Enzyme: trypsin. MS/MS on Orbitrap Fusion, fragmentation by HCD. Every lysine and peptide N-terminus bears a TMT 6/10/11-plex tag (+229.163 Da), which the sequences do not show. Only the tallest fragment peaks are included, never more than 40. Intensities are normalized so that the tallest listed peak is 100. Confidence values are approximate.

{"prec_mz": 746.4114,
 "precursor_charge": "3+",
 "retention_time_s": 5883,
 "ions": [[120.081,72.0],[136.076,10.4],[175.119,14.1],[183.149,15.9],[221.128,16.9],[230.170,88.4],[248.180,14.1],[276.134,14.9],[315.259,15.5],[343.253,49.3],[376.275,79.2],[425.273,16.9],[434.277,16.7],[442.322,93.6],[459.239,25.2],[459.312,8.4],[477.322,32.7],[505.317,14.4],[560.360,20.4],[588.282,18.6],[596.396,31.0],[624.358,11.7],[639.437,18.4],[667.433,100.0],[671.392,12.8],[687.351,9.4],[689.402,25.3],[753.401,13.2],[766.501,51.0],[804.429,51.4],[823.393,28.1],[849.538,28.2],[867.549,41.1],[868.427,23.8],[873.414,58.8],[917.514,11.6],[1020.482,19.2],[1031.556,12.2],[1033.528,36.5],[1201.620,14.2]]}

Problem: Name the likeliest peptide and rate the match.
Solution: IVPGAVTFQNIDEM[+15.9949]TK (confidence 0.99)

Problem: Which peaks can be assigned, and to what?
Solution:
ion	m/z
b5	667.43
b2	442.32
whole tag	230.17
y1	376.28
immonium F	120.08
y5-CH4SO	804.43
b6	766.50
b1	343.25
b7	867.55
y2	477.32
b4	596.40
b7-H2O	849.54
y4-CH4SO	689.40
y5	868.43
y3-CH4SO	560.36
a5	639.44
a1	315.26
int. FQ	276.13
y4	753.40
y7-CH4SO	1031.56
y3	624.36
y6-CH4SO	917.51
y2-H2O	459.31

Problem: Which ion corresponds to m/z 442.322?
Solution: m/z: 442.322 | Ion: b2 | Description: the first 2 residues (IV), charge 1+

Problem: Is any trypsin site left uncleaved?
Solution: Missed cleavages: none.

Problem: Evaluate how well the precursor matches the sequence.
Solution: Theoretical m/z = 746.4132, thus error = -2.5 ppm.

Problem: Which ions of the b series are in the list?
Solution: b1, b2, b4, b5, b6 and b7.